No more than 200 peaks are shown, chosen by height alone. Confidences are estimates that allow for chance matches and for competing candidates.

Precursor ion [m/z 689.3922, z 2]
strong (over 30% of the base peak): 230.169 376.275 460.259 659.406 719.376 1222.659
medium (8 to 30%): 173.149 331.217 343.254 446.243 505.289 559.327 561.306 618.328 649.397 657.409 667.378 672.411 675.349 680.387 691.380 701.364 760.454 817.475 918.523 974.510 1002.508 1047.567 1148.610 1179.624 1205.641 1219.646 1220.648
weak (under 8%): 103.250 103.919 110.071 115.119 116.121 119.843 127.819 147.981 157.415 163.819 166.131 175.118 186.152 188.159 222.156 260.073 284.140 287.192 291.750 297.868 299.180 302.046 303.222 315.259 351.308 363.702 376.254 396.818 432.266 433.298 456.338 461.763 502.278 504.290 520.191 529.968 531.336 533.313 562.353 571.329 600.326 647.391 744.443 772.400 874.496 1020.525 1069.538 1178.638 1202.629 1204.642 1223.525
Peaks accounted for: 376.28 y1, 562.35 y2, 659.41 y3, 760.45 y4, 817.48 y5, 918.52 y6, 1047.57 y7, 331.22 b1, 460.26 b2, 561.31 b3, 618.33 b4, 719.38 b5, 1002.51 b7, 701.36 b5-H2O, 303.22 a1, 432.27 a2, 533.31 a3, 691.38 a5, 974.51 a7, 680.39 precursor-H2O++, 284.14 int PW, 230.17 cleaved tag
Proposed peptides:
1) (tmt)-TETGTPWK(tmt)	high, 99%
Modifications: a TMT 6/10/11-plex tag on the N-terminus and a TMT 6/10/11-plex tag on K8
Calculated monoisotopic mass: 1376.7706 Da
Explained intensity: 57%
Cleavages seen: 7 of 7
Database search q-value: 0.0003
Measured neutral mass: 1376.770 Da

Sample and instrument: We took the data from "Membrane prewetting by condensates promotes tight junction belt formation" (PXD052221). This sample is of Canis lupus familiaris origin. Sample conditions: strain: MDCK-II. Peptides were produced with trypsin as the protease. The measurements were made on Orbitrap Fusion Lumos.